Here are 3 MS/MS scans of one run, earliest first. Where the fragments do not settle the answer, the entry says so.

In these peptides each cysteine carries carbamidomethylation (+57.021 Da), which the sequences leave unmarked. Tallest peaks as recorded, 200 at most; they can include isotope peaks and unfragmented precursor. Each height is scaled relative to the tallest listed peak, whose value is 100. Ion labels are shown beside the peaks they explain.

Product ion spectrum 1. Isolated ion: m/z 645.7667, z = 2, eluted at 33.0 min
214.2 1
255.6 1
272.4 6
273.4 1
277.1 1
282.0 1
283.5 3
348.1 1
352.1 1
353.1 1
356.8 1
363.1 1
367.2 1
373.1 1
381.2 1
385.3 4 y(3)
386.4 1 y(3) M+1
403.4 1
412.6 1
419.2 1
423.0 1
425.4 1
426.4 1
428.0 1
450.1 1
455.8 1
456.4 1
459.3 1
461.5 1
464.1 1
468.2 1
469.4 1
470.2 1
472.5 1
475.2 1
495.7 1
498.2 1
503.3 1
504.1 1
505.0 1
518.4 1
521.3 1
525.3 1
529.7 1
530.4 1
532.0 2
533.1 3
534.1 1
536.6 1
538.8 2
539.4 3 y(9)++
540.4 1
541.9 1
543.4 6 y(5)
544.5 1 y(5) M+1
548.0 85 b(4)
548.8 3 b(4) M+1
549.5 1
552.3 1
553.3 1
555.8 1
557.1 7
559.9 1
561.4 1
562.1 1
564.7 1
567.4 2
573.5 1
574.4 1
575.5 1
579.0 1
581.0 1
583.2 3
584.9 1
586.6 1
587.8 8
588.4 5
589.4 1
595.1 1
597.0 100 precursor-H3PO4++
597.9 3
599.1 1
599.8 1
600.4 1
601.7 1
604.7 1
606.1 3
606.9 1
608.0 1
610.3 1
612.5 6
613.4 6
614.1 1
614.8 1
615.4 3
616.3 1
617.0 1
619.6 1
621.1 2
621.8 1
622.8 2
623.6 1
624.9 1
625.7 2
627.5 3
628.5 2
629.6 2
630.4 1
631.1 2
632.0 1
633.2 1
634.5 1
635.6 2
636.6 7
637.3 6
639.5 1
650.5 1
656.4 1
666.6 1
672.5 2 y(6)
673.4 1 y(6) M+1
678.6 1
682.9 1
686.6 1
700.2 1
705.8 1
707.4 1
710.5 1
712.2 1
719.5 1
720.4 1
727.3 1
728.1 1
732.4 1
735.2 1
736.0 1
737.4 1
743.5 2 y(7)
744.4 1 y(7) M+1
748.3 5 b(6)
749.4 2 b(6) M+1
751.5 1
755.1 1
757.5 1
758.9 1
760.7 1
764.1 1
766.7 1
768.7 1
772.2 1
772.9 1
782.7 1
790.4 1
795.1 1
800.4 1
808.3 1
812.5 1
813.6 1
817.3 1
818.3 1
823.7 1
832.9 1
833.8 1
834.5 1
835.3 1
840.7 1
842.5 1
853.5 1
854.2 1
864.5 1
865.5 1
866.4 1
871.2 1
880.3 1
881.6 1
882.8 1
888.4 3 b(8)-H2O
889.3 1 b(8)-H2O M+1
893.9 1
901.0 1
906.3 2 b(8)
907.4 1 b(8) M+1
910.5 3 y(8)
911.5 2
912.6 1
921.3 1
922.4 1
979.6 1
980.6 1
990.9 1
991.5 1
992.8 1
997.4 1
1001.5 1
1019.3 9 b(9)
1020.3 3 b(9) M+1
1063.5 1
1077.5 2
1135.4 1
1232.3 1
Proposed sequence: RGS(ph)S(ph)AESALPR
Estimated probability: 99%

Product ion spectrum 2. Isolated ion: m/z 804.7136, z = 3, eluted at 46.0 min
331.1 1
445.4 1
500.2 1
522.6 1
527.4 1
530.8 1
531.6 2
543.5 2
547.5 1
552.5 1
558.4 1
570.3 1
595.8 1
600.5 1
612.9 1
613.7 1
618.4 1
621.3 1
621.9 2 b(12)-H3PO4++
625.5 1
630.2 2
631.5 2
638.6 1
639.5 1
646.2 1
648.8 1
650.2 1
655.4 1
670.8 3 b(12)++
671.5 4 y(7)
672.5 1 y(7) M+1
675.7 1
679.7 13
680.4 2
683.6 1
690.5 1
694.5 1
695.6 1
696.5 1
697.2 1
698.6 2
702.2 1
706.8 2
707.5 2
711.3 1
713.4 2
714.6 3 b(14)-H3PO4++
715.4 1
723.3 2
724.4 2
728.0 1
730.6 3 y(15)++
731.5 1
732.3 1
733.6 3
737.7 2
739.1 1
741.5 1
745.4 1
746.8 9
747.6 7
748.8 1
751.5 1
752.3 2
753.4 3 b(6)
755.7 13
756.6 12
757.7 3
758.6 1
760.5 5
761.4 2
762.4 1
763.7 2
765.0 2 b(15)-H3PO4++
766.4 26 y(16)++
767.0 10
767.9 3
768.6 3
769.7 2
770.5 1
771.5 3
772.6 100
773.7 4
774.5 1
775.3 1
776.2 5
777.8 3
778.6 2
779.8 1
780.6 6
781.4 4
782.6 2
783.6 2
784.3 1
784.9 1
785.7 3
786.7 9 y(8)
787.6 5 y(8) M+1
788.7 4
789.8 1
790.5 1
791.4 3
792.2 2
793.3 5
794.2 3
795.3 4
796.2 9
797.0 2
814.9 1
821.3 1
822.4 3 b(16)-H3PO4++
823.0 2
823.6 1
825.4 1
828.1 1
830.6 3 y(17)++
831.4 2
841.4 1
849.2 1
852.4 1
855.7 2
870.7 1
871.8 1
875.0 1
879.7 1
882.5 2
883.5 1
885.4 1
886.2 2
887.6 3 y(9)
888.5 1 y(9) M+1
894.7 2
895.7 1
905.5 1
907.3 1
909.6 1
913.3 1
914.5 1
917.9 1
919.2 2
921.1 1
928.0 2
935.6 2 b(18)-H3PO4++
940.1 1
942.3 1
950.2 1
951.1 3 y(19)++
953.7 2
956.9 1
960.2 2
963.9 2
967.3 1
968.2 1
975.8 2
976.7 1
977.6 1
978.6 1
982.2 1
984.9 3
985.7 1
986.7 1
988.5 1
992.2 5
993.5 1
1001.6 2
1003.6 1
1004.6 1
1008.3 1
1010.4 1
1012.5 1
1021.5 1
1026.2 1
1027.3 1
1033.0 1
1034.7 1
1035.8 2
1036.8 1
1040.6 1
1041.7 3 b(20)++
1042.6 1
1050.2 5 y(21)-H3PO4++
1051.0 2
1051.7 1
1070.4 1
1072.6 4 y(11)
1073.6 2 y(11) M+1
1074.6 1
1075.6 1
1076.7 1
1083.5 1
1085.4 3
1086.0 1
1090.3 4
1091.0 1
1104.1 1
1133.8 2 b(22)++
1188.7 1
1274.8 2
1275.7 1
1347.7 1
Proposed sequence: SKES(ph)LQEAGKSDANTDLIGGSPK
Estimated probability: 85%
Other possibilities: S(ph)KESLQEAGKSDANTDLIGGSPK, probability 15%

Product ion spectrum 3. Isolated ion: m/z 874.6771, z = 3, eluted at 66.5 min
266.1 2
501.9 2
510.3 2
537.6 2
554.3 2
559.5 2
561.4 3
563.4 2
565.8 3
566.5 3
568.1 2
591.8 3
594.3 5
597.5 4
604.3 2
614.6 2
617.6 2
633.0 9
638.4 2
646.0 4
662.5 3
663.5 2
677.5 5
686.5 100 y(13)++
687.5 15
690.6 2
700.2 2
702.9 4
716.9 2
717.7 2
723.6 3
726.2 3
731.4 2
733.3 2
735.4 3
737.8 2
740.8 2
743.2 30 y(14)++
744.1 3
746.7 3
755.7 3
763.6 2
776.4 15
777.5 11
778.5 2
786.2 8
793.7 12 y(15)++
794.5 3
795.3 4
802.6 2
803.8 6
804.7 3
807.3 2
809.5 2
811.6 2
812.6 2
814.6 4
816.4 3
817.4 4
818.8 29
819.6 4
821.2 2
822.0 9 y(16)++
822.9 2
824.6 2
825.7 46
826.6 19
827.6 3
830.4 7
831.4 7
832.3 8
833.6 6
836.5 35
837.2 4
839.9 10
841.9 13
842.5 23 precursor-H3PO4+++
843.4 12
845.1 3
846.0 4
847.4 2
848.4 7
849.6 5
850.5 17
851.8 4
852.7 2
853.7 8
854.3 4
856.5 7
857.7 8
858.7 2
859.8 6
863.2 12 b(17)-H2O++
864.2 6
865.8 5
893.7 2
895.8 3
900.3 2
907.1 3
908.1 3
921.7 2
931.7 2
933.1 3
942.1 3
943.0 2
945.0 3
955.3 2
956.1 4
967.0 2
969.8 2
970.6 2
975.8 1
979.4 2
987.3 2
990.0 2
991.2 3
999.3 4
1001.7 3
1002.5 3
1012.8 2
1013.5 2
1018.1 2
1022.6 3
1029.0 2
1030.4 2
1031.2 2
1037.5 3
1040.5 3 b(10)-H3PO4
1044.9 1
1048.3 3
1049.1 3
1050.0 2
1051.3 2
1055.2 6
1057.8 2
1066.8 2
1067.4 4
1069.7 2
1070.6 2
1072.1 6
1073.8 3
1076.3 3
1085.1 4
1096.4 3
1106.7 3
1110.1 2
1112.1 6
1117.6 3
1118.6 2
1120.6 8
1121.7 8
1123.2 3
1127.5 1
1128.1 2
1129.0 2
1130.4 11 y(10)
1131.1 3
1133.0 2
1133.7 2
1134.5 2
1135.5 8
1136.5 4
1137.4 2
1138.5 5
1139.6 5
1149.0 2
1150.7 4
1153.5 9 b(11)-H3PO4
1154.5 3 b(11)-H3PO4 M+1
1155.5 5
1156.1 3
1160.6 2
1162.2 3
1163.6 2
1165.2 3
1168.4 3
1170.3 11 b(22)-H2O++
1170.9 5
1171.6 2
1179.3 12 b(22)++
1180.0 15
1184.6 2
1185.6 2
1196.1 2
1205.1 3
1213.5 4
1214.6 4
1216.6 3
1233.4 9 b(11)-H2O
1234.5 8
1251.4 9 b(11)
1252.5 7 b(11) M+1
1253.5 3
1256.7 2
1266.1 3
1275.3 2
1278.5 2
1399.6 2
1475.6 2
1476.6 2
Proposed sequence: TLSQS(ph)SES(ph)GTLPSGPPGHTM(ox)EVSC
Estimated probability: 25%
Other possibilities: TLSQS(ph)S(ph)ESGTLPSGPPGHTM(ox)EVSC, probability 20%; TLSQSS(ph)ES(ph)GTLPSGPPGHTM(ox)EVSC, probability 10%; TLS(ph)QSS(ph)ESGTLPSGPPGHTM(ox)EVSC, probability 10%; another sequence or form, probability 35%

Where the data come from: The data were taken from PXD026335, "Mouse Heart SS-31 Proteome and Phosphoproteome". organism=Mus musculus. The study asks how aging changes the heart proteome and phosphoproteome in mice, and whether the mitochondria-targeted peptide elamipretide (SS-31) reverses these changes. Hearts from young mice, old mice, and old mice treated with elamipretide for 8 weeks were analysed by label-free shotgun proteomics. Hearts ground in liquid nitrogen, lysed in 8 M urea, reduced, alkylated and trypsin-digested, then desalted on tC18. Phosphopeptides enriched by Fe-IMAC; nanoLC C18 90 min gradient on an Orbitrap Velos, top-20 CID data-dependent acquisition. Sample details: material: heart; extract: phosphopeptide enrichment (Fe-IMAC); method: LTQ Orbitrap Velos, CID ion trap MS/MS. The proteins had been digested by trypsin. For these spectra the fragmentation method was CID. Expect fragment mass errors of up to 0.5 m/z.